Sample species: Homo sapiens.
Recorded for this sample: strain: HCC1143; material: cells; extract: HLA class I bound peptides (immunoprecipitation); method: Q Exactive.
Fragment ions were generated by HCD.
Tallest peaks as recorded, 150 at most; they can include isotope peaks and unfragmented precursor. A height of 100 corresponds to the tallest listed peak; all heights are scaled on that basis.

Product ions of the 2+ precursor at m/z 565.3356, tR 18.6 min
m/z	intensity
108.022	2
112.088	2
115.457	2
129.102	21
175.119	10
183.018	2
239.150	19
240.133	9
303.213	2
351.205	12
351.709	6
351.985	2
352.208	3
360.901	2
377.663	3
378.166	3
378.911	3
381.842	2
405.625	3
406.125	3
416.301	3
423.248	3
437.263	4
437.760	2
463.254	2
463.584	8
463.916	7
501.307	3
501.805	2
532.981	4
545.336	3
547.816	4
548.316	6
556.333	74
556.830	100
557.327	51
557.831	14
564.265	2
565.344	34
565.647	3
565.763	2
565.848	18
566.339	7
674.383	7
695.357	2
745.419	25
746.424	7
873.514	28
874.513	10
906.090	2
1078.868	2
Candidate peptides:
* QKKAEELKR - good, 90%
Monoisotopic mass: 1128.6615 Da
From protein: SPATS2-like protein (SPATS2L, Q9NUQ6)
Position in protein: 290-298
Order not fixed by the main ion series: none
Fragment matches: y1 +R (175.12), y2 +K (303.21), y3 +L (416.30), y4 +E (545.34), y5 +E (674.38), y6 +A (745.42), y7 +K (873.51), y7++ (437.26), y8++ +K (501.31), b2-H2O (239.15), b2-NH3 (240.13), precursor-H2O++ (556.33), precursor-NH3++ (556.83), Imm-R-NH3 (112.09), y7++ iso1 (437.76), y8++ iso1 (501.81), precursor-NH3++ iso1 (557.33), precursor-NH3++ iso2 (557.83), y6 iso1 (746.42), y7 iso1 (874.51)